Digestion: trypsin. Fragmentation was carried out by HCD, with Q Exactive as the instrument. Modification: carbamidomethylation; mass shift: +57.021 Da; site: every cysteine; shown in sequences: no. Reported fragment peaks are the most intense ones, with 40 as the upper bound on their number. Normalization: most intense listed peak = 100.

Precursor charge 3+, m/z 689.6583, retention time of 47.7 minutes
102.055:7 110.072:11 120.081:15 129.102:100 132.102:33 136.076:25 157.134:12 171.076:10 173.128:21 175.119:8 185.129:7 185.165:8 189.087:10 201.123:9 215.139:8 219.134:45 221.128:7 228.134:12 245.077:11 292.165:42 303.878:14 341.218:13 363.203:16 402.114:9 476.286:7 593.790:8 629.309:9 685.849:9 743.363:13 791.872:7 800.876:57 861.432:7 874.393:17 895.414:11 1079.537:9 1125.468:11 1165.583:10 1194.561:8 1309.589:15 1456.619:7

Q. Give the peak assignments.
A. {"y1": 132.102, "y2": 219.134, "b2": 292.165, "b3": 363.203, "b4": 476.286, "b10++": 593.790, "b11++": 629.309, "b12++": 685.849, "b13++": 743.363, "b14++": 800.876, "b15++": 874.393, "y2-H2O": 201.123, "b14-H2O++": 791.872, "internal AI-CO": 157.134, "internal TS-H2O": 171.076, "internal AI": 185.129, "internal TS": 189.087, "imm. E": 102.055, "imm. H": 110.072, "imm. Y": 136.076}

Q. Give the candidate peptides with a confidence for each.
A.
#1 YKAISEELDHALN[+0.9840]DM[+15.9949]TSI, high

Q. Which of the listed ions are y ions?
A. y1 and y2.

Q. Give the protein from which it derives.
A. Tropomyosin alpha-3 chain (TPM3, P06753), residues 268 to 285 (other genes whose proteins hold it: 1).

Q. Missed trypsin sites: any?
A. Missed cleavage count: 1; located after K2.